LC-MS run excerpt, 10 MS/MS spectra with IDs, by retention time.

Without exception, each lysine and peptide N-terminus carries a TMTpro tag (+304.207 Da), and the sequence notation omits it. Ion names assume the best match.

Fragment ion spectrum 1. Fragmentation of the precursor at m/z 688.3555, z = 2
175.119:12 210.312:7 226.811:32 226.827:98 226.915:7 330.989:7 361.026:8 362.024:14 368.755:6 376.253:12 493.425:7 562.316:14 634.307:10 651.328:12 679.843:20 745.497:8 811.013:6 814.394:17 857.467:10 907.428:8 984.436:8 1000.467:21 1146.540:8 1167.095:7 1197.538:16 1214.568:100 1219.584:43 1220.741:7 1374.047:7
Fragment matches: 175.119 is y1, 376.253 is b1, 562.316 is b3, 634.307 is y6-NH3, 651.328 is y6, 679.843 is p-NH3^2, 814.394 is y7, 1000.467 is y9
Suggested sequence: AGEYPQGGHR, probability 90%
Precursor mass error: -0.0 ppm; Neutral mass: 1374.696 Da

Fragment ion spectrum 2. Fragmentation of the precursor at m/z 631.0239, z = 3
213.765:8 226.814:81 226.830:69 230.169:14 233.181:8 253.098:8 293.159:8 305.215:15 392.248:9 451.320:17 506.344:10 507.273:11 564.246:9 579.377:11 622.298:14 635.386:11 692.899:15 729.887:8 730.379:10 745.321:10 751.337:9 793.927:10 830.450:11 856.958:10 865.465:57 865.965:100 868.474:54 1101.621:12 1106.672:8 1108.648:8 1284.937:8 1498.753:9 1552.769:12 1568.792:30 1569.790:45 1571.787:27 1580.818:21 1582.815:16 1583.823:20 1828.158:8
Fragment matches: 305.215 is whole tag, 392.248 is b1, 451.320 is y1, 506.344 is y3^2, 507.273 is b2, 579.377 is y2, 622.298 is b3, 635.386 is y5^2, 692.899 is y6^2, 751.337 is b4
Suggested sequence: SDDEEKQK, probability 90%
Precursor mass error: -0.9 ppm; Neutral mass: 1890.050 Da

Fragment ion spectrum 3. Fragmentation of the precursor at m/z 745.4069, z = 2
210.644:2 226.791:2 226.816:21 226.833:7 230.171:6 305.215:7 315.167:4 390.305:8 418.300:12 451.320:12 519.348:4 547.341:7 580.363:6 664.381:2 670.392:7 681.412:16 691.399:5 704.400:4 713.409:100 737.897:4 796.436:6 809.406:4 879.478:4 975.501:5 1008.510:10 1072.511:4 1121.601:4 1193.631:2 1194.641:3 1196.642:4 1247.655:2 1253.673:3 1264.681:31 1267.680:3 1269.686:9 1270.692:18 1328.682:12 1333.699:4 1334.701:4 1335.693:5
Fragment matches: 305.215 is whole tag, 390.305 is a1, 418.300 is b1, 451.320 is y1, 519.348 is a2, 547.341 is b2, 580.363 is y2, 664.381 is y3-NH3, 681.412 is y3, 713.409 is p-CH4SO^2, 796.436 is y4, 809.406 is b4, 879.478 is y5-CH4SO, 975.501 is b6-CH4SO, 1072.511 is y6
Suggested sequence: IEM[Oxidation]DTEK, probability 99%
Precursor mass error: +0.1 ppm; Neutral mass: 1488.799 Da

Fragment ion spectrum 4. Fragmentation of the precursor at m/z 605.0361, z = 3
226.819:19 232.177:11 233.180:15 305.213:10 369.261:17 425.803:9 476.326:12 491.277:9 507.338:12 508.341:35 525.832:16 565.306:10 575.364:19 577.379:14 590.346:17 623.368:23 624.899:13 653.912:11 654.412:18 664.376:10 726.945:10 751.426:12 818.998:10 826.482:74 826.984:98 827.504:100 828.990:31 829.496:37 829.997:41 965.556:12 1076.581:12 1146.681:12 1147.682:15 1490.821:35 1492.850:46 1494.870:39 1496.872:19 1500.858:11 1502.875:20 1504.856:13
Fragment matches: 305.213 is whole tag, 369.261 is b1^2, 525.832 is b4^2, 565.306 is y5, 575.364 is b5^2, 624.899 is b6^2, 664.376 is y6, 726.945 is b8^2, 1076.581 is y10
Suggested sequence: KQNAVVFGVSR, probability 90%
Precursor mass error: -0.1 ppm; Neutral mass: 1812.086 Da

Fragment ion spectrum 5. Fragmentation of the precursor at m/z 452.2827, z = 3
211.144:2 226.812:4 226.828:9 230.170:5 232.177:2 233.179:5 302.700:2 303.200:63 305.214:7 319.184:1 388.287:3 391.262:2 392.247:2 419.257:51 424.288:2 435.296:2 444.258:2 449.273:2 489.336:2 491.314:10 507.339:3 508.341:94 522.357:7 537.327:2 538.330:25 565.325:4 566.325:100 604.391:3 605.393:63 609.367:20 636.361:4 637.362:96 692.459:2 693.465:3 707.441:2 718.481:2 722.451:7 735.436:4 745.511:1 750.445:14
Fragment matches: 211.144 is int. LP, 303.200 is y3^2, 305.214 is whole tag, 391.262 is a1, 419.257 is b1, 491.314 is y2-NH3, 508.341 is y2, 538.330 is a2, 566.325 is b2, 605.393 is y3, 609.367 is a3, 637.362 is b3, 718.481 is y4, 722.451 is a4, 750.445 is b4
Suggested sequence: NFALPGK, probability 98%
Precursor mass error: -0.2 ppm; Neutral mass: 1353.826 Da

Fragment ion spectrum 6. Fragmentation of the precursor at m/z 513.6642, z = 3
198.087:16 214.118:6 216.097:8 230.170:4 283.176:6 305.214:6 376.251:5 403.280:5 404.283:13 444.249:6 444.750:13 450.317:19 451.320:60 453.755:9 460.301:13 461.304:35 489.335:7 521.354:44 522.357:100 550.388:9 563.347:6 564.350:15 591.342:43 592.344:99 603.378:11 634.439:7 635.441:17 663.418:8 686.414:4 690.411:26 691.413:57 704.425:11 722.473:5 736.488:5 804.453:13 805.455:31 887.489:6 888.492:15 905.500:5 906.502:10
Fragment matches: 305.214 is whole tag, 376.251 is b1, 451.320 is y1, 489.335 is b2, 550.388 is y2, 603.378 is b3, 686.414 is b4-H2O, 704.425 is b4, 722.473 is y4
Suggested sequence: AINTLTAVK, probability 99%
Precursor mass error: +1.2 ppm; Neutral mass: 1537.971 Da
Likely also present: VGMVNTLAK [z=3] - 461.304 is b2, 522.357 is y2, 592.344 is b3, 635.441 is y3, 691.413 is b4, 736.488 is y4, 805.455 is b5, 906.502 is b6

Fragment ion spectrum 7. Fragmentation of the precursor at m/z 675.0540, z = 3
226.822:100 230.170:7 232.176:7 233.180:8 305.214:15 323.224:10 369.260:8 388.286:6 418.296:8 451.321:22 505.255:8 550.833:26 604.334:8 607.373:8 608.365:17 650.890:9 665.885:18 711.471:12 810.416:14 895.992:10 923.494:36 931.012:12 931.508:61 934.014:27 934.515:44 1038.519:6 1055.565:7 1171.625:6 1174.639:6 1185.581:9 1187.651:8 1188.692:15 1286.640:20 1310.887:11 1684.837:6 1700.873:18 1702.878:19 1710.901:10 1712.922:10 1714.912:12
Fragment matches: 305.214 is whole tag, 369.260 is b1^2, 505.255 is y4-H2O, 550.833 is b4^2, 607.373 is b5^2, 650.890 is b6^2, 810.416 is y7, 923.494 is y8, 1038.519 is y9, 1185.581 is y10, 1286.640 is y11
Suggested sequence: KTFDLSVTNSFR, probability 99%
Precursor mass error: +0.3 ppm; Neutral mass: 2022.140 Da

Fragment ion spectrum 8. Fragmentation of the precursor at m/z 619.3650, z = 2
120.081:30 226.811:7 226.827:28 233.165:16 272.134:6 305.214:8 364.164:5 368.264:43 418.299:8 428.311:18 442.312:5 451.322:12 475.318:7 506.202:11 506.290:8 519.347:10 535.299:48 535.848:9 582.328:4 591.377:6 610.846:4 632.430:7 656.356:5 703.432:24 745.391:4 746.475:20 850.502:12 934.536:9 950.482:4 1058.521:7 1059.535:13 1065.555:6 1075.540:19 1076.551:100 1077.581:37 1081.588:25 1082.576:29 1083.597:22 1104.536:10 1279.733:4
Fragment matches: 120.081 is Imm-F, 272.134 is y2-NH3, 305.214 is whole tag, 475.318 is b2, 535.299 is y4, 610.846 is p-NH3^2, 703.432 is b4, 745.391 is y6-H2O, 850.502 is b5
Suggested sequence: GLLDFVNR, probability 90%
Precursor mass error: +0.3 ppm; Neutral mass: 1236.715 Da

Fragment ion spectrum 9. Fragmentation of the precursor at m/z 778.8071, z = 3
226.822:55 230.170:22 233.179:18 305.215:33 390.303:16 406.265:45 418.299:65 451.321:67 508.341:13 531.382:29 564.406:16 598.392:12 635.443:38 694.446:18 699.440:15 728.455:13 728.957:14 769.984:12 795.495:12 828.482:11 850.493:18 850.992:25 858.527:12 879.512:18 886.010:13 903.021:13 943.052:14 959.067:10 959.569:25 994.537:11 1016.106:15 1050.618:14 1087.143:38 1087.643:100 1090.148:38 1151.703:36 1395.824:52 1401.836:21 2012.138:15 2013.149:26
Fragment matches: 305.215 is whole tag, 390.303 is a1, 418.299 is b1, 451.321 is y1, 531.382 is b2, 564.406 is y2, 635.443 is y3, 694.446 is b3, 728.455 is b7^2, 728.957 is b7^2+i, 795.495 is b4, 850.493 is b9^2, 850.992 is b9^2+i, 879.512 is y5, 886.010 is b10^2, 959.067 is y11^2, 994.537 is y6
Suggested sequence: IIYTLKDEDAIK, probability 99%
Precursor mass error: -1.4 ppm; Neutral mass: 2333.399 Da

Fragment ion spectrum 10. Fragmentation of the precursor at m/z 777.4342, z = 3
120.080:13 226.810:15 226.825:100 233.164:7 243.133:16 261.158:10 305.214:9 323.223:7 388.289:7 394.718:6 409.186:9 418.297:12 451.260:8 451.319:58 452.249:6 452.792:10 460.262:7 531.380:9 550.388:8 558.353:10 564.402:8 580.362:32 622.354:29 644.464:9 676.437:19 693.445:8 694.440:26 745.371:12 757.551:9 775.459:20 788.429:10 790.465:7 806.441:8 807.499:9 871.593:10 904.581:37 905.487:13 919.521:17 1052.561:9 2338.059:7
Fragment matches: 120.080 is Imm-F, 305.214 is whole tag, 451.319 is y1, 452.249 is b1, 558.353 is b3-CH4SO, 580.362 is y2, 622.354 is b3, 693.445 is y3, 788.429 is b5-H2O, 790.465 is y4-NH3, 806.441 is b5, 919.521 is b6
Suggested sequence: M[Oxidation]VAPSILSADFANLEK, probability 99%
Precursor mass error: -1.8 ppm; Neutral mass: 2329.281 Da

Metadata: The sample under study is from Bdellovibrio bacteriovorus HD100. Conditions of this sample: strain: HD100 and K-12 MG1655; material: cell pellet; genotype: wild type; medium: Ca/HEPES buffer. The proteins had been digested by trypsin. The peptides were measured on Orbitrap Fusion Lumos.